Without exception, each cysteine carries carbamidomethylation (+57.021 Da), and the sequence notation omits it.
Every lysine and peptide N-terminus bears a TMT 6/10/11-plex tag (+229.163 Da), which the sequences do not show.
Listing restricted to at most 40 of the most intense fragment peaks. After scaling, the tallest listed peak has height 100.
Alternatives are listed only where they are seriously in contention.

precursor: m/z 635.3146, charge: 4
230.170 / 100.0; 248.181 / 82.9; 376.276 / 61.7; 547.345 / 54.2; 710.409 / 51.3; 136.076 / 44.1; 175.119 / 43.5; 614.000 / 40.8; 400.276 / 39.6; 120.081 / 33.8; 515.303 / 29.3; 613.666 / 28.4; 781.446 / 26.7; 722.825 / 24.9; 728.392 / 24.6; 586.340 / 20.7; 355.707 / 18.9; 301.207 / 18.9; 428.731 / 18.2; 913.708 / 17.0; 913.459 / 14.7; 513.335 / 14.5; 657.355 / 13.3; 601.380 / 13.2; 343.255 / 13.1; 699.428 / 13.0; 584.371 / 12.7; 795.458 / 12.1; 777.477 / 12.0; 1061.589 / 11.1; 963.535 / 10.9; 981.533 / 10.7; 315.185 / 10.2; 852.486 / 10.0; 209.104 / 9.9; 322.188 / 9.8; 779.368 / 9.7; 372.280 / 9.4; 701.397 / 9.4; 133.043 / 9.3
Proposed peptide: AVFYAAEICCGLEDLHRER - confident
Modifications: only the fixed ones; Chemical formula: C107[13C]4H173N30[15N]O33S2; Calculated mass: 2537.2358 Da; Intensity explained: 50%; Bond coverage: 10 of 18; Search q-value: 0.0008; Taxon: Homo sapiens
Peak identities:
230.170 → intact tag
547.345 → b(3)
710.409 → b(4)
136.076 → imm. Y
175.119 → y(1)
400.276 → b(2)
120.081 → imm. F
781.446 → b(5)
722.825 → y(11)^2
355.707 → y(5)^2
301.207 → b(1)
981.533 → b(7)
852.486 → b(6)
779.368 → y(12)^2
372.280 → a(2)
133.043 → imm. C(cam)

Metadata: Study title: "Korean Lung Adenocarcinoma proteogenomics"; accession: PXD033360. The sample is from Homo sapiens. The proteins underwent trypsin digestion. Instrument = Q Exactive; fragmentation = HCD.